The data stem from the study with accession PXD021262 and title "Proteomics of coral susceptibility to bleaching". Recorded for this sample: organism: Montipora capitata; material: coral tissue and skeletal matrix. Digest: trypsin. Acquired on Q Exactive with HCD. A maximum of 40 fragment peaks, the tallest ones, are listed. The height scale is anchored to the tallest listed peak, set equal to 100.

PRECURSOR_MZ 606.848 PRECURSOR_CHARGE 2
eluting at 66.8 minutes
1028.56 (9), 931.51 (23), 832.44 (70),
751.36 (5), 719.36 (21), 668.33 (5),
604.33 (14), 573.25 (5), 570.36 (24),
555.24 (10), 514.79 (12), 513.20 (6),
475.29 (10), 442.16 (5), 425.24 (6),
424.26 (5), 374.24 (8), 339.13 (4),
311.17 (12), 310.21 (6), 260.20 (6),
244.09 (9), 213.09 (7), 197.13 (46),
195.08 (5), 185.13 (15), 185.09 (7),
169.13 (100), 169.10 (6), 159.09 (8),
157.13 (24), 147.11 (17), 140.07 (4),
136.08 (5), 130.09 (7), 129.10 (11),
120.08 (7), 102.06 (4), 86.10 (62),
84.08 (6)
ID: IAPVLDENTIK, 0.99
Modifications: none
Chemical formula: C54H93N13O18
Theoretical neutral mass: 1211.6762 Da
Matched intensity: 79%
Cleavages seen: 8 of 10
Measured neutral mass: 1211.681 Da
Order taken from the database: I1-A2, N8-T9
Ion assignments: internal PV-CO = 169.13, y7 = 832.44, imm. L/I = 86.10, internal PV = 197.13, a2 = 157.13, y8 = 931.51, y6 = 719.36, y1 = 147.11, b2 = 185.13, y5 = 604.33, y9++ = 514.79, y1-H2O = 129.10, y4 = 475.29, internal EN = 244.09, y9 = 1028.56, y1-NH3 = 130.09, internal PVLD = 425.24, imm. K-NH3 = 84.08, y2 = 260.20, internal AP = 169.10, internal PVL = 310.21, internal PVLDEN = 668.33, imm. E = 102.06